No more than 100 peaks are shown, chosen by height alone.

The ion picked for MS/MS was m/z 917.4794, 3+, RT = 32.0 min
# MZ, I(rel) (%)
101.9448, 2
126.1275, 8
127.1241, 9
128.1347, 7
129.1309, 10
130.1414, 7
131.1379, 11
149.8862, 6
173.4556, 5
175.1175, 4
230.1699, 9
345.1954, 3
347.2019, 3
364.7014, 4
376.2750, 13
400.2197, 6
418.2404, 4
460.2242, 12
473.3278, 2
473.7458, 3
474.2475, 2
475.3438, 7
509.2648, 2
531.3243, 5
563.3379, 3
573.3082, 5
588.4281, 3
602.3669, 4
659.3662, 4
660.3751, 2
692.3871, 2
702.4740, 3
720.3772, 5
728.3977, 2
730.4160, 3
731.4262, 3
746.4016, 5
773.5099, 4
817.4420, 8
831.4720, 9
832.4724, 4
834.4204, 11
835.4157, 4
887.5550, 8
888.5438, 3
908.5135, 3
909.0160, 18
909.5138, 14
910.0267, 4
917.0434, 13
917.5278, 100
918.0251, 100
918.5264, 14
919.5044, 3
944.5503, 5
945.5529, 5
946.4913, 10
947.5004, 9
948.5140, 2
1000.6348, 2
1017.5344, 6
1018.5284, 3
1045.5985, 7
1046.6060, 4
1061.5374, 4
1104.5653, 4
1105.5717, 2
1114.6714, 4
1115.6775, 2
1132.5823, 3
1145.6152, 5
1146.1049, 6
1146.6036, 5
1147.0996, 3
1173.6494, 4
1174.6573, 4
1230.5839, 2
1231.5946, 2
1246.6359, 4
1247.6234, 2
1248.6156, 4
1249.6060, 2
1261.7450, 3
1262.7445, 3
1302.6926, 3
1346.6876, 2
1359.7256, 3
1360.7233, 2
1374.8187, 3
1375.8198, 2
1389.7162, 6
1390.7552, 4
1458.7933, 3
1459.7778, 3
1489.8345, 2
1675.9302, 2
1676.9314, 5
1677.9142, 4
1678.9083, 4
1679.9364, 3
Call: [TMT6plex]-VAMQSAEASGSLSEQTLTQALATAR (0.99)
PTMs: a TMT 6/10/11-plex tag on the N-terminus; Theoretical neutral mass: 2749.4119 Da; Mass error: +1.6 ppm; Intensity explained: 27%; Bond coverage: 19 of 24; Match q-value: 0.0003; Residues whose order the peaks leave open: V1-M3, G10-S11, A20-L21, T23-A24
Labelled peaks:
126.1275	tag reporter
127.1241	tag reporter
128.1347	tag reporter
129.1309	tag reporter
130.1414	tag reporter
131.1379	tag reporter
175.1175	y1
230.1699	cleaved tag
347.2019	y3
418.2404	y4
531.3243	b3
602.3669	y6
659.3662	b4
660.3751	b4 iso1
728.3977	b5-H2O
730.4160	y7
746.4016	b5
817.4420	b6
831.4720	y8
832.4724	y8 iso1
944.5503	y9
945.5529	y9 iso1
946.4913	b7
1017.5344	b8
1045.5985	y10
1046.6060	y10 iso1
1104.5653	b9
1105.5717	b9 iso1
1173.6494	y11
1174.6573	y11 iso1
1230.5839	b11-H2O
1231.5946	b11-H2O iso1
1248.6156	b11
1302.6926	y12
1389.7162	y13
Apparently also in the isolation window: [TMT6plex]-DDLFNINANIVK[TMT6plex]/2 at m/z 917.53, with y1 376.2750, b2 460.2242, y2 475.3438, b3 573.3082, y3 588.4281, y4 702.4740, b4 720.3772, y5 773.5099, b5 834.4204, y6 887.5550, b6 947.5004, y7 1000.6348, b7 1061.5374, y8 1114.6714, b8 1132.5823, y9 1261.7450, y10 1374.8187

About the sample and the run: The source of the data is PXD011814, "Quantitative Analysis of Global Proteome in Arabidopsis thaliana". Biological source: Arabidopsis thaliana. Experimental condition: material: seedling. The proteins had been digested by trypsin. Mass spectrometer: Q Exactive. Fragmentation method: HCD.